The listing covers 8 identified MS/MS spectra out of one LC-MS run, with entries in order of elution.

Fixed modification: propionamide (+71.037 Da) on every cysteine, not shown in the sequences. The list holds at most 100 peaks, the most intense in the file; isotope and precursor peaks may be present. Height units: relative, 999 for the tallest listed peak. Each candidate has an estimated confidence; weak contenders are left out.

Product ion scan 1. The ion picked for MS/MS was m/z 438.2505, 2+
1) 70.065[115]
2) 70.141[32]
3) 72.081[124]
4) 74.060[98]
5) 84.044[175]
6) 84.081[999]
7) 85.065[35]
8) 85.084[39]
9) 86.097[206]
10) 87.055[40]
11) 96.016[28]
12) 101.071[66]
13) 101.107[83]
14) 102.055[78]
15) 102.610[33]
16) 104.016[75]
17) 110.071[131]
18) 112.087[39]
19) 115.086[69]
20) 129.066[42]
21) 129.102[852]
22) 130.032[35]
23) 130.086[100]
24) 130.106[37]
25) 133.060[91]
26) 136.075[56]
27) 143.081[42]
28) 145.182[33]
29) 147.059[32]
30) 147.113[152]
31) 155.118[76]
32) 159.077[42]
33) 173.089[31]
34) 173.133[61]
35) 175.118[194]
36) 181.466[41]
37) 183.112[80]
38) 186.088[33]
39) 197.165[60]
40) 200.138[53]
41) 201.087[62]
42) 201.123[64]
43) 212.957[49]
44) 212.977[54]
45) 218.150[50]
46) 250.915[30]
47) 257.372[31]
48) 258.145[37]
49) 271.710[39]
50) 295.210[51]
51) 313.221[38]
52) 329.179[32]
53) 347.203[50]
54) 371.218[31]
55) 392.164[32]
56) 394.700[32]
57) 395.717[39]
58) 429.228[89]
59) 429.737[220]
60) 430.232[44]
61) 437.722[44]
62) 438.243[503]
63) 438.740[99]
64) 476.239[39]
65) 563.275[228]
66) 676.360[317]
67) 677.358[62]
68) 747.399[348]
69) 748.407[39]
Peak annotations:
- y1, 175.118
- y3, 347.203
- y4, 476.239
- y5, 563.275
- y6, 676.360
- y7, 747.399
- b2, 200.138
- b3, 313.221
- b2-NH3, 183.112
- b3-H2O, 295.210
- a1, 101.107
- prec-NH3²⁺, 429.737
- Imm-T, 74.060
- Imm-E-H2O, 84.044
- Imm-K-NH3, 84.081
- Imm-L/I, 86.097
- Imm-E, 102.055
- Imm-R-NH3, 112.087
- Imm-K-NH3 isotope, 85.084
- y6 isotope, 677.358
- y7 isotope, 748.407
Proposed sequence: KALSETAR
Assignment confidence: 0.99
Intensity explained: 47%
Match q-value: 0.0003
Neutral mass: 874.486 Da

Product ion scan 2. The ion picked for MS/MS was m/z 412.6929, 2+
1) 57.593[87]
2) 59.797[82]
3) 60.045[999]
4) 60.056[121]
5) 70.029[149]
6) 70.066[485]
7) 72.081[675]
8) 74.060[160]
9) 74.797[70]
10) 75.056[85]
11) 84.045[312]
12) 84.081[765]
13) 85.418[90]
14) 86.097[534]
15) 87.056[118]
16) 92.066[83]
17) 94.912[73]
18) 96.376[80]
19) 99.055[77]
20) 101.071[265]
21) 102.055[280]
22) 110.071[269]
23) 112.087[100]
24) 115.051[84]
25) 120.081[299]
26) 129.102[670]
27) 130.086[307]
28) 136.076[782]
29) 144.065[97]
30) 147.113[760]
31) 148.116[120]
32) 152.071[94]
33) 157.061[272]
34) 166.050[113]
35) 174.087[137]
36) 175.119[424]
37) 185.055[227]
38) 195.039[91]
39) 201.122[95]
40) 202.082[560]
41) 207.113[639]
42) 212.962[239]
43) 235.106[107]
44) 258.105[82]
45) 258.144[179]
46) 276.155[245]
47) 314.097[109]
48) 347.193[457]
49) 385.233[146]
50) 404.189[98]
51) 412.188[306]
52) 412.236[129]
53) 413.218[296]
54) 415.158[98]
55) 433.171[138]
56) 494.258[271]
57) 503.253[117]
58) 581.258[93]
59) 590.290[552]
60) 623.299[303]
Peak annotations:
- y1, 147.113
- y2, 276.155
- y3, 347.193
- y4, 494.258
- y5, 623.299
- b2, 202.082
- y1-H2O, 129.102
- y1-NH3, 130.086
- y2-H2O, 258.144
- b2-NH3, 185.055
- b3-NH3, 314.097
- a1, 60.045
- a2, 174.087
- Imm-E-H2O, 84.045
- Imm-K-NH3, 84.081
- Imm-N, 87.056
- Imm-E, 102.055
- Imm-F, 120.081
- y1 isotope, 148.116
Proposed sequence: SNEFAEK
Assignment confidence: 0.99
Intensity explained: 45%
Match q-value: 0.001
Neutral mass: 823.371 Da

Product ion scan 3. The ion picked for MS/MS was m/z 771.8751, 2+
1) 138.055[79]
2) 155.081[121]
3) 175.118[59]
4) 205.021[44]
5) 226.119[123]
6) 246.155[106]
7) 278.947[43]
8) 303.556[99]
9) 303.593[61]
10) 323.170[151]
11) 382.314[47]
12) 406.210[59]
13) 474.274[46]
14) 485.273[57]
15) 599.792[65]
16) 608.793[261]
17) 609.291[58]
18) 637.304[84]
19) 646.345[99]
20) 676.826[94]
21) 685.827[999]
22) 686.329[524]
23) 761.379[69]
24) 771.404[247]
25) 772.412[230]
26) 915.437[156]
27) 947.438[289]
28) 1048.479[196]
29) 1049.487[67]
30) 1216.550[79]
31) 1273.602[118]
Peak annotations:
- y1, 175.118
- y2, 246.155
- y4, 474.274
- y6, 646.345
- y7, 761.379
- y9, 947.438
- y10, 1048.479
- y12, 1216.550
- y12²⁺, 608.793
- y13, 1273.602
- y13²⁺, 637.304
- y14²⁺, 685.827
- y12-H2O²⁺, 599.792
- y14-H2O²⁺, 676.826
- b2-H2O, 155.081
- b5-H2O, 406.210
- int. GPA, 226.119
- int. PGPA, 323.170
- y12²⁺ isotope, 609.291
- y14²⁺ isotope, 686.329
- y10 isotope, 1049.487
Proposed sequence: ATPGPATGEDATVEAR
Assignment confidence: 0.99
Intensity explained: 78%
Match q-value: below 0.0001
Neutral mass: 1541.736 Da

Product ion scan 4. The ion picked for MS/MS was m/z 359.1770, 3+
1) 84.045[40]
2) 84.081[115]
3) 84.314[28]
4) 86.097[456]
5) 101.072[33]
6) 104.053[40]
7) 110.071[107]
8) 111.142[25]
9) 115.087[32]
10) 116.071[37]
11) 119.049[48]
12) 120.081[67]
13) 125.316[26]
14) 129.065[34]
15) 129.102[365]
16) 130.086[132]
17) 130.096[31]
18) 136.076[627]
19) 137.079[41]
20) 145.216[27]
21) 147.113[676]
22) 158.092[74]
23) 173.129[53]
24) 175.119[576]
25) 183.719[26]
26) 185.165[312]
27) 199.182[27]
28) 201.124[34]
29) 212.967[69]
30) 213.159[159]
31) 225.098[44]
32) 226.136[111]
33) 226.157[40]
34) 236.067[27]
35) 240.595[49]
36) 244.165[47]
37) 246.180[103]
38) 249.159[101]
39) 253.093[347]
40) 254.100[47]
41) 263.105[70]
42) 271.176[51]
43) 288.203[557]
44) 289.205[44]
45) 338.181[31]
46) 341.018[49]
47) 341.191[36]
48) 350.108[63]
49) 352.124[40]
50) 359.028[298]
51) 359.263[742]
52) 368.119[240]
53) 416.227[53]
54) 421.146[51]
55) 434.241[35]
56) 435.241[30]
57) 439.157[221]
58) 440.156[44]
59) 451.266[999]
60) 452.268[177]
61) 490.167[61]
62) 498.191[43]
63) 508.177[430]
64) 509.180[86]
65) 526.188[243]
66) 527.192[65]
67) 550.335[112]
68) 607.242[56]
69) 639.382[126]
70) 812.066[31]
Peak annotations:
- y1, 175.119
- y2, 288.203
- y3, 451.266
- y3²⁺, 226.136
- y4, 550.335
- b2, 253.093
- b3, 368.119
- b4, 439.157
- b5, 526.188
- y1-NH3, 158.092
- y2-NH3, 271.176
- y3-NH3, 434.241
- b3-H2O, 350.108
- b4-H2O, 421.146
- b5-H2O, 508.177
- b6-H2O, 607.242
- a2, 225.098
- a5, 498.191
- Imm-L/I, 86.097
- Imm-H, 110.071
- Imm-Y, 136.076
- Imm-Y isotope, 137.079
- y2 isotope, 289.205
- b4 isotope, 440.156
- y3 isotope, 452.268
- b5-H2O isotope, 509.180
- b5 isotope, 527.192
Proposed sequence: DHDASVYLR
Assignment confidence: 0.99
Intensity explained: 57%
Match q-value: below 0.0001
Neutral mass: 1074.509 Da

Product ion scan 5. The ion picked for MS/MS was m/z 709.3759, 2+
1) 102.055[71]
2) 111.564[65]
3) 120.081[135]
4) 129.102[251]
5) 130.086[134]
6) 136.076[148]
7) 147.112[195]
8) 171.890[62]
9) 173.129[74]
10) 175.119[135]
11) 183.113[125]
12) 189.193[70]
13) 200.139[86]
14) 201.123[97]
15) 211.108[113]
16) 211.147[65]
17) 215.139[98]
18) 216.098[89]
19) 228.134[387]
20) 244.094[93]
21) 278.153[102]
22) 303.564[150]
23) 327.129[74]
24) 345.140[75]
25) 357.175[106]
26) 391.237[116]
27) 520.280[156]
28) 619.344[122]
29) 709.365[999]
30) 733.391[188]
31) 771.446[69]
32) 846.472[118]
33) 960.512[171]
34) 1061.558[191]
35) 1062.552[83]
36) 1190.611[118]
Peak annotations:
- y1, 147.112
- y2, 278.153
- y3, 391.237
- y4, 520.280
- y5, 619.344
- y6, 733.391
- y7, 846.472
- y8, 960.512
- y9, 1061.558
- y10, 1190.611
- b2, 228.134
- b3, 357.175
- y1-H2O, 129.102
- y1-NH3, 130.086
- b2-NH3, 211.108
- a2, 200.139
- int. TN, 216.098
- int. NE, 244.094
- int. NET-H2O, 327.129
- int. NET, 345.140
- Imm-E, 102.055
- y9 isotope, 1062.552
Proposed sequence: LNETNLNVELMK
Assignment confidence: 0.90
Intensity explained: 57%
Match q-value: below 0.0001
Neutral mass: 1416.737 Da

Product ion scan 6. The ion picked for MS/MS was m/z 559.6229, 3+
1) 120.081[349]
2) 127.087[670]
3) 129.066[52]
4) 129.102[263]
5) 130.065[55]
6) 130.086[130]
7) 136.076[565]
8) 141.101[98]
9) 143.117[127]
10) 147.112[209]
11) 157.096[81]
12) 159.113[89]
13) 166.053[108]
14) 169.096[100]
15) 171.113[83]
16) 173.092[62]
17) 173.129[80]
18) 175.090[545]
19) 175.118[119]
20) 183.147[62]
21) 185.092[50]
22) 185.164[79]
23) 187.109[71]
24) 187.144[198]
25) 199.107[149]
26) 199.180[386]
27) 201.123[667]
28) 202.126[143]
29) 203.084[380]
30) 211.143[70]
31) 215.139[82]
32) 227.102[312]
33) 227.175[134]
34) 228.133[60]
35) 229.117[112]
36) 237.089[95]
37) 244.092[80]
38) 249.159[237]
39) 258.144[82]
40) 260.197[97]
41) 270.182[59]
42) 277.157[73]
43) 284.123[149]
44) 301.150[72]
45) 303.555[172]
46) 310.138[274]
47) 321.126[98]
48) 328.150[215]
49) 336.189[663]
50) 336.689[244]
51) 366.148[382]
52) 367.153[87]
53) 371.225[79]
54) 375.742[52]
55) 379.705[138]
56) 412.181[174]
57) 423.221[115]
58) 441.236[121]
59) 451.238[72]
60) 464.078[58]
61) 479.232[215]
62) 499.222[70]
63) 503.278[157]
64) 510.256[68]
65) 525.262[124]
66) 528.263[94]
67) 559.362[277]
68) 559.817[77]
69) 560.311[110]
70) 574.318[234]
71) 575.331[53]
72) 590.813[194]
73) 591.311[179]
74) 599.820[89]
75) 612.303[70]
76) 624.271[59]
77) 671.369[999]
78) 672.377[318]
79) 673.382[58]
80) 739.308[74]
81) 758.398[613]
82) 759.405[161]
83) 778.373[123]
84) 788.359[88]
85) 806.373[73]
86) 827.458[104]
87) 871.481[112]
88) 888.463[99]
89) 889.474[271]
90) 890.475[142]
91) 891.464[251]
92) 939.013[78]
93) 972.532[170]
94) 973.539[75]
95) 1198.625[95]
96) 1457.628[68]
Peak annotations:
- y1, 147.112
- y2, 260.197
- y4, 503.278
- y5, 574.318
- y6, 671.369
- y6²⁺, 336.189
- y7, 758.398
- y7²⁺, 379.705
- y8, 871.481
- y9, 972.532
- y11, 1198.625
- y11²⁺, 599.820
- b2, 203.084
- b3, 366.148
- b4, 479.232
- b7, 806.373
- y1-H2O, 129.102
- y1-NH3, 130.086
- y3-NH3, 371.225
- y11-H2O²⁺, 590.813
- b7-H2O, 788.359
- a2, 175.090
- a4, 451.238
- int. PA-CO, 141.101
- int. SP-CO, 157.096
- int. PA, 169.096
- int. LS-CO, 173.129
- int. LP-CO, 183.147
- int. SP, 185.092
- int. TL-CO, 187.144
- int. PE-CO, 199.107
- int. LS, 201.123
- int. LP, 211.143
- int. TL, 215.139
- int. PE, 227.102
- int. DQ, 244.092
- int. PAD, 284.123
- int. PET-H2O, 310.138
- int. PET, 328.150
- int. PADQ, 412.181
- int. LPET, 441.236
- int. PADQL, 525.262
- int. PETLS, 528.263
- Imm-Y, 136.076
- int. LS isotope, 202.126
- y6²⁺ isotope, 336.689
- b3 isotope, 367.153
- y11-H2O²⁺ isotope, 591.311
- y6 isotope, 672.377
- y6 2nd isotope, 673.382
- y7 isotope, 759.405
- y9 isotope, 973.539
Proposed sequence: AMYLPETLSPADQLK
Assignment confidence: 0.99
Intensity explained: 66%
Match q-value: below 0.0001
Neutral mass: 1675.847 Da

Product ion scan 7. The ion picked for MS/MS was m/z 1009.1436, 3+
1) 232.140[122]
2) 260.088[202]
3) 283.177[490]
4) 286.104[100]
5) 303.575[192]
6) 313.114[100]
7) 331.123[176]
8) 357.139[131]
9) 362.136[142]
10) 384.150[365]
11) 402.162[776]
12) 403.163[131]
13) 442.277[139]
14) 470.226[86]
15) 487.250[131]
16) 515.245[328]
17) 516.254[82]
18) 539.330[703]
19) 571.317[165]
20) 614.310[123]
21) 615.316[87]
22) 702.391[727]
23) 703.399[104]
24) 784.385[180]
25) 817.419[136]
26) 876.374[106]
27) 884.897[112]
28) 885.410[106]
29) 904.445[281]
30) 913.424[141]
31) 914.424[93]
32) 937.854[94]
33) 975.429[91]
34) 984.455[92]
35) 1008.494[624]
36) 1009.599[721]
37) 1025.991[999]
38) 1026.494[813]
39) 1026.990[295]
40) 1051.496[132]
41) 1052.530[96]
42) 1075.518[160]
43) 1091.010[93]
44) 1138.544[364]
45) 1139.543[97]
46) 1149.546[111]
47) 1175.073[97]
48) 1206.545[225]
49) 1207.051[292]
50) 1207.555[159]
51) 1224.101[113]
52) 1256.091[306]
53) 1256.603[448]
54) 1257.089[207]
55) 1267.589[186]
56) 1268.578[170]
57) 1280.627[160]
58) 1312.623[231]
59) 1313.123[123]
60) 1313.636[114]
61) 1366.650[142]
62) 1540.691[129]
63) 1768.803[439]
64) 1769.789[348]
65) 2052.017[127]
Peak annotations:
- y2, 232.140
- y4, 442.277
- y5, 539.330
- y6, 702.391
- y7, 817.419
- y8, 904.445
- y9, 1051.496
- y10, 1138.544
- y11, 1267.589
- y12, 1366.650
- y13, 1540.691
- y15, 1768.803
- y15²⁺, 884.897
- y18²⁺, 1025.991
- y19²⁺, 1075.518
- y21²⁺, 1206.545
- y22²⁺, 1256.091
- y23²⁺, 1312.623
- b3, 260.088
- b4, 331.123
- b5, 402.162
- b6, 515.245
- b7, 614.310
- b9, 876.374
- b10, 975.429
- y23-CH4SO²⁺, 1280.627
- b4-H2O, 313.114
- b5-H2O, 384.150
- b11-CH4SO, 1008.494
- a6, 487.250
- int. PGK, 283.177
- int. VDM[Oxidation], 362.136
- int. CVE, 403.163
- b7 isotope, 615.316
- y6 isotope, 703.399
- y18²⁺ isotope, 1026.494
- y18²⁺ 2nd isotope, 1026.990
- y10 isotope, 1139.543
- y21²⁺ isotope, 1207.051
- y21²⁺ 2nd isotope, 1207.555
- y22²⁺ isotope, 1256.603
- y23²⁺ isotope, 1313.123
- y23²⁺ 2nd isotope, 1313.636
Proposed sequence: SGDAAIVDM[Oxidation]VPGKPMCVESFSDYPPLGR
Assignment confidence: 0.99
Intensity explained: 77%
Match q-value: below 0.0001
Neutral mass: 3024.409 Da

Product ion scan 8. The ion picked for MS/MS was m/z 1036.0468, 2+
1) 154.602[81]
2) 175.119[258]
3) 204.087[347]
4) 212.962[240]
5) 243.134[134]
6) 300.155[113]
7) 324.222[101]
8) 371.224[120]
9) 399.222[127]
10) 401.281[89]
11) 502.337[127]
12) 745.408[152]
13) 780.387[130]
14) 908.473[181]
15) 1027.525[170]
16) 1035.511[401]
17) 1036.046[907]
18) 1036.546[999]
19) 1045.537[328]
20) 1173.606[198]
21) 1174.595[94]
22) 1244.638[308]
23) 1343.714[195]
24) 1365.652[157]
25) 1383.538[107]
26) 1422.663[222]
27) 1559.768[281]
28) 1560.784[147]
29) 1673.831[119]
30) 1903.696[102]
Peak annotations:
- y1, 175.119
- y3, 401.281
- y4, 502.337
- y6, 745.408
- y7, 908.473
- y8, 1045.537
- y9, 1173.606
- y10, 1244.638
- y11, 1343.714
- y13, 1559.768
- y13²⁺, 780.387
- b2, 243.134
- b3, 300.155
- b4, 399.222
- prec-NH3²⁺, 1027.525
- prec²⁺, 1036.046
- prec²⁺ isotope, 1036.546
- y13 isotope, 1560.784
Proposed sequence: LEGVLSEVAQHYQDTLIR
Assignment confidence: 0.99
Intensity explained: 70%
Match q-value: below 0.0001
Neutral mass: 2070.079 Da

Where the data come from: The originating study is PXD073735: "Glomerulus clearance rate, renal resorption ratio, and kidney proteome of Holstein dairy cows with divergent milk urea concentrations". The origin of the sample is Bos taurus. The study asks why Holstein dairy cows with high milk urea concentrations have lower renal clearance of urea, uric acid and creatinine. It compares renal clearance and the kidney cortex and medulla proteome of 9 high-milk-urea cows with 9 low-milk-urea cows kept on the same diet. Sample conditions: strain: German Holstein; material: kidney cortex and medulla; medium: total mixed ration, 15% crude protein. The proteins had been digested by trypsin. The experiment used Q Exactive HF as its mass spectrometer.